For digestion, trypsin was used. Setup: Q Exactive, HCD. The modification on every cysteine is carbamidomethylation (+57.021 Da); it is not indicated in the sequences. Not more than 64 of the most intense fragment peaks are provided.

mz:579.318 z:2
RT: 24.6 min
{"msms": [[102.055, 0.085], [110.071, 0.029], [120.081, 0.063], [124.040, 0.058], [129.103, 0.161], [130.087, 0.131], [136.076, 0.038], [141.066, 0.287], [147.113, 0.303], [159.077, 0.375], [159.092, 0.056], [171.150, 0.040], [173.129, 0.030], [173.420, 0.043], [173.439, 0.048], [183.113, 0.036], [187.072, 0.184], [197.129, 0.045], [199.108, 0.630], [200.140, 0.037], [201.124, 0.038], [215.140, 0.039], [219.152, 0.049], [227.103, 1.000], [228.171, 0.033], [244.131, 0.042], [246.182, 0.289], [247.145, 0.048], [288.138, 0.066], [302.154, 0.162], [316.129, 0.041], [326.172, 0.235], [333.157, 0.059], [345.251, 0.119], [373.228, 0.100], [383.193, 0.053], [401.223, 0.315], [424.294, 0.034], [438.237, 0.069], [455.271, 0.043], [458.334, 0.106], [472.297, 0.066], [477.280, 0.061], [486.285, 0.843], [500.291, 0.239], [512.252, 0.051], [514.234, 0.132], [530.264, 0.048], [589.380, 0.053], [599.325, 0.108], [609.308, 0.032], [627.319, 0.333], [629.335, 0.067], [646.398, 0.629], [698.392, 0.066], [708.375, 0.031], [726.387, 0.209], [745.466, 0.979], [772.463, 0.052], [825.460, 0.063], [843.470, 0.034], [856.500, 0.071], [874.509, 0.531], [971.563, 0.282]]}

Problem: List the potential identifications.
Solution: GEPEVGMLVVK
Estimated confidence: confident, 99%
Next best: none

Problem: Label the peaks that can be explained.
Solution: 102.06 -> Imm-E, 129.10 -> y1-18, 130.09 -> y1-17, 147.11 -> y1, 159.08 -> a2, 187.07 -> b2, 199.11 -> internal EP-28, 227.10 -> internal EP, 228.17 -> y2-18, 246.18 -> y2, 288.14 -> internal VGM, 302.15 -> internal GML, 326.17 -> internal PEV, 345.25 -> y3, 383.19 -> internal PEVG, 401.22 -> internal VGML, 458.33 -> y4, 477.28 -> y9-18^2+, 486.29 -> y9^2+, 514.23 -> internal PEVGM, 589.38 -> y5, 627.32 -> internal PEVGML, 646.40 -> y6, 745.47 -> y7, 856.50 -> y8-18, 874.51 -> y8, 971.56 -> y9